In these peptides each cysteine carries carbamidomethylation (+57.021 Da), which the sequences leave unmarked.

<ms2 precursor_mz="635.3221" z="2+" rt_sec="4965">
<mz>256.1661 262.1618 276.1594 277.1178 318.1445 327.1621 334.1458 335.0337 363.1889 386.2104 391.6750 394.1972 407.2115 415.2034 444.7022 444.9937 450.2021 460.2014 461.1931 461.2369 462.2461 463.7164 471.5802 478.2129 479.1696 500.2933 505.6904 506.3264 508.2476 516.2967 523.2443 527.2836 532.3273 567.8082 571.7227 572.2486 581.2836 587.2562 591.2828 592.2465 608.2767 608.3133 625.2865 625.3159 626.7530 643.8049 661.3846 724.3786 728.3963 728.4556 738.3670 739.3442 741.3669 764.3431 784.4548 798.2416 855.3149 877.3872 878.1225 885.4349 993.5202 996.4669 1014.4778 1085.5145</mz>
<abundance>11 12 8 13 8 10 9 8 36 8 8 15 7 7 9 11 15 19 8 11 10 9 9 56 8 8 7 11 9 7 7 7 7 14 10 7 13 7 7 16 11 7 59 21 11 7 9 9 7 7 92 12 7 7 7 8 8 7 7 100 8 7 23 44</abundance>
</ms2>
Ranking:
#1 ALAEFLFDTDK [confident]
Modifications: none | Monoisotopic mass: 1268.6289 Da | Mass error: +0.6 ppm | Share of listed intensity explained: 51% | Cleavages seen: 7 of 10 | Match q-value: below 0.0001 | Taxon: Schizosaccharomyces pombe | Order not fixed by the main ion series: A1-L2, T9-K11
Ion assignments:
  256.1661 b3
  277.1178 int(EF)
  363.1889 y3
  460.2014 y4-H2O
  461.1931 y4-NH3
  461.2369 int(LAEF)
  478.2129 y4
  625.2865 y5
  738.3670 y6
  885.4349 y7
  996.4669 y8-H2O
  1014.4778 y8
  1085.5145 y9

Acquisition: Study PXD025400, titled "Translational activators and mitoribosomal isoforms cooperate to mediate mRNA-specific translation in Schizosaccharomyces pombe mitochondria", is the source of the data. Biological source: Schizosaccharomyces pombe 927. Experimental condition: material: mitochondria; extract: anti-cMyc immunoprecipitate. The sample was digested using trypsin. Data acquired on timsTOF Pro.